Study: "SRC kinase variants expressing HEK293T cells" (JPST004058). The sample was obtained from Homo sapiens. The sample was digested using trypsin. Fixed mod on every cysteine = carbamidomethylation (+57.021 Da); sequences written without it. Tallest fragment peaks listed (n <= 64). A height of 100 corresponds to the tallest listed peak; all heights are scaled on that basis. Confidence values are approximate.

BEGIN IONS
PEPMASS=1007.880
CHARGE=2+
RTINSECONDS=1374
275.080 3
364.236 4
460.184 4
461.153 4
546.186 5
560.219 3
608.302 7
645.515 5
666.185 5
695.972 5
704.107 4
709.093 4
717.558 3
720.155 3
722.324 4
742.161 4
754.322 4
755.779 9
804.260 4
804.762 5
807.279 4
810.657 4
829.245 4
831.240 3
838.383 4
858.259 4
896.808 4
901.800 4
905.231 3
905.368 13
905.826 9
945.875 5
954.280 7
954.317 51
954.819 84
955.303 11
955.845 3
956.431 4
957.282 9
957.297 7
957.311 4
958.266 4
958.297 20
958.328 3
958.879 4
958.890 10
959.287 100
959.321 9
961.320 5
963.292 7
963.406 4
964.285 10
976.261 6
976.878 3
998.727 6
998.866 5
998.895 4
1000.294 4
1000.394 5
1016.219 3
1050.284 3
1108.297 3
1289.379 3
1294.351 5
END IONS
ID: LLHEDLDES[Phospho]DDDM[Oxidation]DEK
Est. probability: 90%
PTMs: phosphorylation on S9 and oxidation on M13 | Elemental formula: C77H120N19O40PS | Bonds covered: 4 of 15 | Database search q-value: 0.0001 | Protein's organism: Homo sapiens | Stretches of unproven order: L1-H3, E4-D5, D7-E8, S9-K16
Assignments: {"b3": 364.236, "b5": 608.302, "precursor-H3PO4 2+": 958.890, "precursor-H2O 2+": 998.866, "y8": 1050.284, "y10": 1294.351}